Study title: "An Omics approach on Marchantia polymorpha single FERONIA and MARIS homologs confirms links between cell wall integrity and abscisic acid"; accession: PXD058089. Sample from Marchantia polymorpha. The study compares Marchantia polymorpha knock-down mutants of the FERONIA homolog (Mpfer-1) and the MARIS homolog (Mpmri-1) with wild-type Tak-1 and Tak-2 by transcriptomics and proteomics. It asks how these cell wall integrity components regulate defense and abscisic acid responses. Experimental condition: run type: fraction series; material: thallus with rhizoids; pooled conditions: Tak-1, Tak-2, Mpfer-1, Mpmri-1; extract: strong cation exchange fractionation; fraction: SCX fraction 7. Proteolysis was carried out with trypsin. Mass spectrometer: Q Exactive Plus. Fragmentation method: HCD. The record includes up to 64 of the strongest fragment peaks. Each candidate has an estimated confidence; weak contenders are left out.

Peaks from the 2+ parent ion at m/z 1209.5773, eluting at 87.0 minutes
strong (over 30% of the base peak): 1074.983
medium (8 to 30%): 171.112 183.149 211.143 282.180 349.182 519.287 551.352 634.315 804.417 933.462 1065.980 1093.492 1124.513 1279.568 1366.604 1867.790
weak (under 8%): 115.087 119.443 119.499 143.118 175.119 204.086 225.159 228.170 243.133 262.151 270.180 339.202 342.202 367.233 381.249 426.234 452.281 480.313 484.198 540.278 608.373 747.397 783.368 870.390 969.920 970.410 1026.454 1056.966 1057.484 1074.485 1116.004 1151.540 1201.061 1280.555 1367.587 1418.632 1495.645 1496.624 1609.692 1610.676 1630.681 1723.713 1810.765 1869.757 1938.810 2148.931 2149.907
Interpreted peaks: y1 175.119 | y2 262.151 | y3 349.182 | y5 519.287 | y6 634.315 | y7 747.397 | y8 804.417 | y9 933.462 | y10 1093.492 | y11 1279.568 | y12 1366.604 | y13 1495.645 | y14 1609.692 | y15 1723.713 | y16 1810.765 | y17 1867.790 | y18 1938.810 | y18++ 969.920 | y19++ 1026.454 | y20 2148.931 | y20++ 1074.983 | y21++ 1124.513 | b2 171.112 | b3 270.180 | b4 367.233 | b5 480.313 | b6 551.352 | b7 608.373 | y20-H2O++ 1065.980 | y21-NH3++ 1116.004 | a2 143.118 | prec-NH3++ 1201.061 | internal-PL-CO 183.149 | internal-PL 211.143 | internal-PLA 282.180 | internal-PLAG 339.202 | internal-VPLA 381.249 | internal-PLAGS 426.234 | internal-PLAGSN 540.278
Proposed peptides:
1. GLVPLAGSNNESWC[Carbamidomethyl]Q[Deamidated]GLDGLSSR	high, 99%
Mass error: +4.9 ppm
Backbone bonds with an ion: 20 of 22
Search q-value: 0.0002